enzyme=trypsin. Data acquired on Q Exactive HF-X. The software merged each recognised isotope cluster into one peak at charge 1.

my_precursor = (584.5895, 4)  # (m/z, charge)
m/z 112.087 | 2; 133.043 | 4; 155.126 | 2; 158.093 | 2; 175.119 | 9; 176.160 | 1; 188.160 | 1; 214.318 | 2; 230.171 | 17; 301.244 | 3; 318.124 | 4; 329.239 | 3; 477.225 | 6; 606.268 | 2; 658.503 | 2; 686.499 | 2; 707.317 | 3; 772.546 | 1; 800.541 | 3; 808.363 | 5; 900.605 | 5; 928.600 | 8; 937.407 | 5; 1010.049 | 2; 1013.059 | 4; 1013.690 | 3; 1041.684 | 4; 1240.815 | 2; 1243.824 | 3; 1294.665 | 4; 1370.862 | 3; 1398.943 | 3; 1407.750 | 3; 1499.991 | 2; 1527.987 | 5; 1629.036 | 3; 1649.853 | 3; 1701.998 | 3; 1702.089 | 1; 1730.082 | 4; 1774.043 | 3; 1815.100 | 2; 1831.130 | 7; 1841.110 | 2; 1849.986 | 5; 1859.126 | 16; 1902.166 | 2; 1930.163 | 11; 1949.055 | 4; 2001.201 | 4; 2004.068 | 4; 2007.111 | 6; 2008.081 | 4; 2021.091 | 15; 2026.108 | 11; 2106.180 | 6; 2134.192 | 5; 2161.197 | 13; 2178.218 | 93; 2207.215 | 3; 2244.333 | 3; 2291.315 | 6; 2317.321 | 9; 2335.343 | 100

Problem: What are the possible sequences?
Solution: (+229.16)-VK(+229.16)NQLK(+229.16)ETTEAAC(+57.02)R [0.99]

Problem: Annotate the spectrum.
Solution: {"immonium R-NH3": 112.09, "immonium C(cam)": 133.04, "y1-NH3": 158.09, "y1": 175.12, "cleaved tag": 230.17, "a1": 301.24, "y2-NH3": 318.12, "b1": 329.24, "y4": 477.23, "y5": 606.27, "a2": 658.50, "b2": 686.50, "y6": 707.32, "a3": 772.55, "b3": 800.54, "y7": 808.36, "a4": 900.61, "b4": 928.60, "y8": 937.41, "a5": 1013.69, "b5": 1041.68, "y9": 1294.67, "b6": 1398.94, "y10": 1407.75, "a7": 1499.99, "b7": 1527.99, "b8": 1629.04, "y12": 1649.85, "a9": 1702.09, "b9": 1730.08, "a10": 1831.13, "b10-H2O": 1841.11, "b10": 1859.13, "a11": 1902.17, "b11": 1930.16, "b12": 2001.20, "y13": 2007.11, "prec": 2335.34}